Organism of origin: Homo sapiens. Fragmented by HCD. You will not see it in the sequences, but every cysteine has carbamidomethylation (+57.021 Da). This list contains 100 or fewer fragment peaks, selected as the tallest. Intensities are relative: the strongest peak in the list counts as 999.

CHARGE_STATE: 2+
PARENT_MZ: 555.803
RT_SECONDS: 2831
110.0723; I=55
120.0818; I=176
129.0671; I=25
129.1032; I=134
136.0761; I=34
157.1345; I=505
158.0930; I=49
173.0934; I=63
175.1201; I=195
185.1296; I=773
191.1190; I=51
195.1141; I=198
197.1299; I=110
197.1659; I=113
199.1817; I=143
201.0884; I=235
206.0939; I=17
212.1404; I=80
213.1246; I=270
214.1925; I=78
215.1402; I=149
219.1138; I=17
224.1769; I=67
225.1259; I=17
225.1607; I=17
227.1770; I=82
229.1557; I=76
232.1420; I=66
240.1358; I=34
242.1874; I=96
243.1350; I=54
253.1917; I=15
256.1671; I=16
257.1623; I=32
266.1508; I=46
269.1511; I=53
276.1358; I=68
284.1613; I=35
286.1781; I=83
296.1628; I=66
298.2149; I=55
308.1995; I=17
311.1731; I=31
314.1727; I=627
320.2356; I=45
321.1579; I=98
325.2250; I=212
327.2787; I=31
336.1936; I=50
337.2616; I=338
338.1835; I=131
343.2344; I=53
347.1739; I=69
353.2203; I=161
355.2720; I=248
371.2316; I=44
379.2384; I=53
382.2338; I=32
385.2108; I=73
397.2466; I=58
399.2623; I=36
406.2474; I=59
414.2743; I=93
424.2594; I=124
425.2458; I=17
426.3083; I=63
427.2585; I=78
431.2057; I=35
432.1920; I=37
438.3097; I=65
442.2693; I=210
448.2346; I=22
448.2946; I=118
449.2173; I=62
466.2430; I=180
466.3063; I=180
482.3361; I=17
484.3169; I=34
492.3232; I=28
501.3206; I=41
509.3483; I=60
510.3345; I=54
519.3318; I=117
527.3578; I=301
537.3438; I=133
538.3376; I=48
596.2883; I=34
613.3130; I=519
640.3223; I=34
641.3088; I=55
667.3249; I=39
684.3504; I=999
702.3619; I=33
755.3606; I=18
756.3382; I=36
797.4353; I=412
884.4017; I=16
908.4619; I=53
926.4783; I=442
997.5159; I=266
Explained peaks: 175.1201 [y1] | 338.1835 [y2] | 466.2430 [y3] | 613.3130 [y4] | 684.3504 [y5] | 797.4353 [y6] | 926.4783 [y7] | 997.5159 [y8] | 185.1296 [b2] | 314.1727 [b3] | 427.2585 [b4] | 158.0930 [y1-NH3] | 321.1579 [y2-NH3] | 448.2346 [y3-H2O] | 449.2173 [y3-NH3] | 596.2883 [y4-NH3] | 667.3249 [y5-NH3] | 908.4619 [y7-H2O] | 296.1628 [b3-H2O] | 157.1345 [a2] | 286.1781 [a3] | 399.2623 [a4] | 173.0934 [internal AE-CO] | 191.1190 [internal AF-CO] | 201.0884 [internal AE] | 215.1402 [internal EI-CO] | 219.1138 [internal AF] | 225.1259 [internal EI-H2O] | 243.1350 [internal EI] | 276.1358 [internal FQ] | 347.1739 [internal AFQ] | 385.2108 [internal AEIA] | 120.0818 [F immonium] | 136.0761 [Y immonium]
Candidate: IAEIAFQYR
Probability correct: 99%
Calculated mass: 1109.5869 Da
Share of listed intensity explained: 56%
Protein match: Tyrosine 3-monooxygenase (TH, P07101)
Residues: 237-245
Neutral mass: 1109.591 Da
Stretches of unproven order: none